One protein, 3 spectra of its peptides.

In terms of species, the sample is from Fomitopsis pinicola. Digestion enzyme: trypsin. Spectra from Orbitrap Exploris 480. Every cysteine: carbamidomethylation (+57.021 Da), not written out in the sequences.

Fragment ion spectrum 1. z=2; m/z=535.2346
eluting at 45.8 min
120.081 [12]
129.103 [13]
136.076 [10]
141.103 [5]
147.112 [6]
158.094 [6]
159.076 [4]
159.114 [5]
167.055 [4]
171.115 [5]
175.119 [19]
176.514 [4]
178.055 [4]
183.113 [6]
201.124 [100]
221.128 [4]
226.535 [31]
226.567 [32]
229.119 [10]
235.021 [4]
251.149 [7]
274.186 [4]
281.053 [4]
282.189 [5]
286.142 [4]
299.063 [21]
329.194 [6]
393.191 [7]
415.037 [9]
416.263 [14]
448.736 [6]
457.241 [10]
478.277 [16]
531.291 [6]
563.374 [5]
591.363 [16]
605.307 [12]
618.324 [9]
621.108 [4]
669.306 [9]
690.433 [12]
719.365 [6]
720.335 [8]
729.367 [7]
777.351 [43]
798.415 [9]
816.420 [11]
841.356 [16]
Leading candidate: DLGDFEAM[Oxidation]R (confidence 98%)
Peak assignments: 120.08 immonium F, 158.09 y1-NH3, 175.12 y1, 201.12 a2, 229.12 b2, 286.14 b3, 329.19 y3-CH4SO, 393.19 y3, 605.31 y5-CH4SO, 669.31 y5, 720.34 y6-CH4SO, 841.36 y7
Apparently also in the isolation window: VGALHIVPPTSDAAVR [z=3] - 416.26 y4, 478.28 b5, 531.29 y5, 591.36 b6, 618.32 y6, 690.43 b7, 816.42 y8

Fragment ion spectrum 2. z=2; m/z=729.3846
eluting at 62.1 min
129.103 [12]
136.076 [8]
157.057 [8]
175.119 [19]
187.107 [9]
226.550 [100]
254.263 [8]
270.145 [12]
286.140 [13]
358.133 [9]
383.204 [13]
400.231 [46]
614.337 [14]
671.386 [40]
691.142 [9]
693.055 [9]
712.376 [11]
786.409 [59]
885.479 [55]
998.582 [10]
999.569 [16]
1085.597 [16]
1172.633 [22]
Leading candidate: ADVSSLVDGTIPQR (confidence 99%)
Peak assignments: 175.12 y1, 187.11 internal VS, 286.14 b3, 383.20 y3-NH3, 400.23 y3, 671.39 y6, 786.41 y7, 885.48 y8, 1085.60 y10, 1172.63 y11

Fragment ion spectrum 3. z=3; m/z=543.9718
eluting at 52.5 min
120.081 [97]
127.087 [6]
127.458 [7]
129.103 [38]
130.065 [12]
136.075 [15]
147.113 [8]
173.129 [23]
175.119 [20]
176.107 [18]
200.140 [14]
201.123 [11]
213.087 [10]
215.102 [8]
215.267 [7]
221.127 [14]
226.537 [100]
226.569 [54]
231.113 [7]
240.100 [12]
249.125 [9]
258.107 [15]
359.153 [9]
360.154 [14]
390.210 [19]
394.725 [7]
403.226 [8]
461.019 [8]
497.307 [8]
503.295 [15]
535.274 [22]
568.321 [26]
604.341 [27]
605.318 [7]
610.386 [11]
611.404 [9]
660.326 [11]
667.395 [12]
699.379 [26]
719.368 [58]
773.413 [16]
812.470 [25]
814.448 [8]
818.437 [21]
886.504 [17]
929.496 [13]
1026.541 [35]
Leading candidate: AMKPTLGIVDTINTR (confidence 99%)
Peak assignments: 175.12 y1, 390.21 y3, 503.30 y4, 604.34 y5, 719.37 y6, 812.47 b8, 818.44 y7

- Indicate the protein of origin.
  Uncharacterized protein (FOMPIDRAFT_1022658, S8ECR4, Fomitopsis schrenkii).

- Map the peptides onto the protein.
  AMKPTLGIVDTINTR (230-244), DLGDFEAMR (315-323), ADVSSLVDGTIPQR (452-465).

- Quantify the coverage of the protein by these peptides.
  38 of its 496 residues (8%).